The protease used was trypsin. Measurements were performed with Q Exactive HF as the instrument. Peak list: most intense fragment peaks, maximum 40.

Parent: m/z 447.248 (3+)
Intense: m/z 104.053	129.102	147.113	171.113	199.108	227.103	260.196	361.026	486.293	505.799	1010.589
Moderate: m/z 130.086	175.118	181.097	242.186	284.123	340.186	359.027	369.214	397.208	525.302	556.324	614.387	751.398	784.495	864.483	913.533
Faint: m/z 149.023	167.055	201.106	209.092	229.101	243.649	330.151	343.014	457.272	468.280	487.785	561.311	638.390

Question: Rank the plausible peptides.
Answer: MPTPEGLKPEIK (very high, 99%)

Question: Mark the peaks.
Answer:
147.11: y1
260.20: y2
486.29: y4
243.65: y4++
614.39: y5
784.50: y7
913.53: y8
457.27: y8++
1010.59: y9
505.80: y9++
556.32: y10++
229.10: b2
330.15: b3
129.10: y1-H2O
130.09: y1-NH3
242.19: y2-H2O
468.28: y4-H2O
201.11: a2
171.11: internal-GL
181.10: internal-PT-H2O
199.11: internal-PT
209.09: internal-PE-H2O
227.10: internal-PE
284.12: internal-PEG
340.19: internal-PEI
397.21: internal-PEGL
525.30: internal-PEGLK
104.05: imm M